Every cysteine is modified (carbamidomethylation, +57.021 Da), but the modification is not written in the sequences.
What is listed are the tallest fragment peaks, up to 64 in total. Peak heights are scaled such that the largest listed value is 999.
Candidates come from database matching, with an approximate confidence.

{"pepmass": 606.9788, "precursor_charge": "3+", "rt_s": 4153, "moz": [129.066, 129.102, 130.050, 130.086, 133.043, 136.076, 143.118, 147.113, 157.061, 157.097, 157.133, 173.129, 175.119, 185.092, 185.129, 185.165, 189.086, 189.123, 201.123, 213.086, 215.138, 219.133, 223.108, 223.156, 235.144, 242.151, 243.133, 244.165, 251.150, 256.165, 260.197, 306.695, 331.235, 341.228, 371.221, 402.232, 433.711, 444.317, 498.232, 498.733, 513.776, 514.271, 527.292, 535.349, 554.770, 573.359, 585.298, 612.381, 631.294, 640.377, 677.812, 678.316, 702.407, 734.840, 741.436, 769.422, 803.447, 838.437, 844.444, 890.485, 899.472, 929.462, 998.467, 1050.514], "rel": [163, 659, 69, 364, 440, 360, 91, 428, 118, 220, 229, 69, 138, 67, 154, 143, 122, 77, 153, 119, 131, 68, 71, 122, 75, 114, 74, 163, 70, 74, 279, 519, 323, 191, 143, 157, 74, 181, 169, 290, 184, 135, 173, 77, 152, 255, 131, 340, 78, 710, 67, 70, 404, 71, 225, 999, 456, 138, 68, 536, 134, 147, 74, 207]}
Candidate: ALREGLECSTEEIAIK
Chance of being right: 99%
Could also be: none in contention
Modifications: only the fixed ones; Calculated mass: 1817.9193 Da; Intensity explained: 60%; Backbone bonds with an ion: 13 of 15; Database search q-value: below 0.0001
What each peak is:
129.10,y1-H2O
130.09,y1-NH3
133.04,imm(C(cam))
147.11,y1
157.13,a2
185.13,b2
189.09,int ST
215.14,int LE-CO
243.13,int LE
260.20,y2
331.24,y3
341.23,b3
402.23,y7 2+
444.32,y4
527.29,b5
573.36,y5
612.38,a6
640.38,b6
702.41,y6
769.42,b7
803.45,y7
890.49,y8
929.46,b8
998.47,b9-H2O
1050.51,y9

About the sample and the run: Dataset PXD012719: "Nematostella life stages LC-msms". The sample analysed here came from Nematostella vectensis. The proteins had been digested by trypsin. Data were collected with HCD fragmentation on Q Exactive.